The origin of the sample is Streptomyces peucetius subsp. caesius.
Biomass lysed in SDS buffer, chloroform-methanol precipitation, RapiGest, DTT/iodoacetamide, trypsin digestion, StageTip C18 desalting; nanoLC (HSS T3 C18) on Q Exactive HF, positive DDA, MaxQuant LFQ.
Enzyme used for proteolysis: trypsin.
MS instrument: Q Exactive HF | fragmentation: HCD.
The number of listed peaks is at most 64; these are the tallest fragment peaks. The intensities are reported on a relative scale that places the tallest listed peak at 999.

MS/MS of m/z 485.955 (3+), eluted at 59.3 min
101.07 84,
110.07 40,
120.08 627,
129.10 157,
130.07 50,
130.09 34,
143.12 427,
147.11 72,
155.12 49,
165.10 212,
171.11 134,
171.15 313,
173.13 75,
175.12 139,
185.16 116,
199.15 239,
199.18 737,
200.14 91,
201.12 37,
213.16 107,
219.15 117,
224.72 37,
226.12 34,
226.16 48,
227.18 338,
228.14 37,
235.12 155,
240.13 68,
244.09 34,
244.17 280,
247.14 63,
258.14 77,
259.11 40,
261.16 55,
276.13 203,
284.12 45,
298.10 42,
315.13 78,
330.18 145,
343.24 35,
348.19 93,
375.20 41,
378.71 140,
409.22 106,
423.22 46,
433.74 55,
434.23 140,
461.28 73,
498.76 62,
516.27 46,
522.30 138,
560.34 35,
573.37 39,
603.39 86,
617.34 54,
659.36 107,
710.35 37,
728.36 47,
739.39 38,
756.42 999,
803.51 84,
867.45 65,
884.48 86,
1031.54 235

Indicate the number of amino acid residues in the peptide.
It has 12 residues.

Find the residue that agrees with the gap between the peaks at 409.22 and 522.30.
Gap 113.08: leucine or isoleucine (L/I), residue mass 113.08.

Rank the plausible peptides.
LLVVFQPHLFSR
P(correct): 98%
Other candidates: none

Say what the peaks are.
{"175.12": "y(1)", "409.22": "y(3)", "522.30": "y(4)", "659.36": "y(5)", "330.18": "y(5)^2+", "756.42": "y(6)", "378.71": "y(6)^2+", "884.48": "y(7)", "1031.54": "y(8)", "516.27": "y(8)^2+", "227.18": "b(2)", "739.39": "y(6)-NH3", "867.45": "y(7)-NH3", "433.74": "y(7)-H2O^2+", "434.23": "y(7)-NH3^2+", "199.18": "a(2)", "171.15": "internal VV-CO", "185.16": "internal LV-CO", "199.15": "internal VV", "213.16": "internal LV", "219.15": "internal VF-CO", "226.12": "internal QP", "235.12": "internal PH", "247.14": "internal VF", "261.16": "internal LF", "276.13": "internal FQ", "348.19": "internal LFS", "375.20": "internal VFQ", "101.07": "immonium Q", "110.07": "immonium H", "120.08": "immonium F"}

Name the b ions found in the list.
b2.